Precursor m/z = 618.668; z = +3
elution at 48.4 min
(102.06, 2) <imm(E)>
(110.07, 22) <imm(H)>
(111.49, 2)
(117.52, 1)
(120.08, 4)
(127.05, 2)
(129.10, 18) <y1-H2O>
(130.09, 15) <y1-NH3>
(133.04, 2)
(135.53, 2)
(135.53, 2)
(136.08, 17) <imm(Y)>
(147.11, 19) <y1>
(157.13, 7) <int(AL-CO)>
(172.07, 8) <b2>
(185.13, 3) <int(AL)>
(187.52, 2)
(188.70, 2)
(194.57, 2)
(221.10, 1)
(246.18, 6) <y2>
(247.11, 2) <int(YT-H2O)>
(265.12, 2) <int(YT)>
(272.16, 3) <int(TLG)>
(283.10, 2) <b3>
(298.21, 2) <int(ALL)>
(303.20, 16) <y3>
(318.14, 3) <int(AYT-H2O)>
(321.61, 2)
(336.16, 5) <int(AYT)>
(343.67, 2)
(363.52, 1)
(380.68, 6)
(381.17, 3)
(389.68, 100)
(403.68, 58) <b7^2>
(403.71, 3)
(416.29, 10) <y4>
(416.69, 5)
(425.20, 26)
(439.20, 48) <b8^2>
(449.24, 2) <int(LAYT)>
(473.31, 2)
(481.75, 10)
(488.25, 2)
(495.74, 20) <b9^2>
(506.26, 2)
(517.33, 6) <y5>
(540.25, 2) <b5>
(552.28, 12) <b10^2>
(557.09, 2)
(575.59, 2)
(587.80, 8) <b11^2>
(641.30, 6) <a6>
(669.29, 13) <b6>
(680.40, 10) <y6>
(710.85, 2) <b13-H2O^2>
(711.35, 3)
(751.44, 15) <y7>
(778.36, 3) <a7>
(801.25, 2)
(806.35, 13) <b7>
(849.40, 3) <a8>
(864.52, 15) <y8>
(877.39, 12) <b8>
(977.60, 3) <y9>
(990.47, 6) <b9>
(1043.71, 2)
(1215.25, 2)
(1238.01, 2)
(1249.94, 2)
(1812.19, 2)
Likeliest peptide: NGQ(-nh3)TREHALLAYTLGVK, probability 0.70; alternatively something else, probability 0.30
Observed mass: 1852.982 Da

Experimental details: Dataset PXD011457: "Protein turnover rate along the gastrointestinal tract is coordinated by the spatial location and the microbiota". Biological source: Mus musculus. The sample: fraction: SAX fraction pH 3. Digestion of the proteins employed trypsin. Frag. method: HCD.